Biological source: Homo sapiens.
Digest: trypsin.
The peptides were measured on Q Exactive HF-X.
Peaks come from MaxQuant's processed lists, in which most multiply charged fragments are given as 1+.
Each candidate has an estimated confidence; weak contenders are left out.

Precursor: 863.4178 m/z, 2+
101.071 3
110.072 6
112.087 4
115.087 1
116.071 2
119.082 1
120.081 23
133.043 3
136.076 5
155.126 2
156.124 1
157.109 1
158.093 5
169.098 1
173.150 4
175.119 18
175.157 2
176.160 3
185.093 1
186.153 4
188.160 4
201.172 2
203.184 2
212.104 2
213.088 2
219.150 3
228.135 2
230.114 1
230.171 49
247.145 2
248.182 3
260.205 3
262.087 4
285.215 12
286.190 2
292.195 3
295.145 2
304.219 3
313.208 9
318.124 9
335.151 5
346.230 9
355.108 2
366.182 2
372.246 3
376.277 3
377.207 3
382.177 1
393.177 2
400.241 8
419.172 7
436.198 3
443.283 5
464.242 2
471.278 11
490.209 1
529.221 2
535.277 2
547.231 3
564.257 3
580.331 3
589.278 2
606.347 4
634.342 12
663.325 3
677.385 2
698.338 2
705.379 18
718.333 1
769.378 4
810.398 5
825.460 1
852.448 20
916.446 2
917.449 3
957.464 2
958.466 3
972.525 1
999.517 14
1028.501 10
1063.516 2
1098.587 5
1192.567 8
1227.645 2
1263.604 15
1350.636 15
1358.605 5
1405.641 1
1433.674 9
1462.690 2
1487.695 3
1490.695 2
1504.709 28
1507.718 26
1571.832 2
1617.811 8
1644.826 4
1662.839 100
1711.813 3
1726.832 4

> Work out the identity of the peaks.
y1 +R = 175.12, y2 +C(+57.02) = 335.15, y3 +T = 436.20, y4 +Q = 564.26, y5 +V = 663.33, y6 +F = 810.40, y7 +F = 957.46, y8 +A = 1028.50, b1 +(+229.16)-M(+15.99) = 377.21, b2 +S = 464.24, b3 +A = 535.28, b4 +Y = 698.34, b5 +A = 769.38, b6 +F = 916.45, b7 +F = 1063.52, y1-H2O = 157.11, y1-NH3 = 158.09, y2-NH3 = 318.12, y3-NH3 = 419.17, y4-NH3 = 547.23, b2-CH4SO = 400.24, b3-CH4SO = 471.28, b4-CH4SO = 634.34, b5-CH4SO = 705.38, b6-CH4SO = 852.45, b7-CH4SO = 999.52, b8-CH4SO = 1098.59, imm(Q) = 101.07, imm(R-NH3) = 112.09, imm(F) = 120.08, imm(C(cam)) = 133.04, imm(Y) = 136.08, intact tag = 230.17

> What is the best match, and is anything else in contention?
#1 (+229.16)-M(+15.99)SAYAFFVQTC(+57.02)R (prob. 0.98)

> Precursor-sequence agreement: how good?
Using the theoretical m/z of 863.4181, one obtains an error of -0.4 ppm.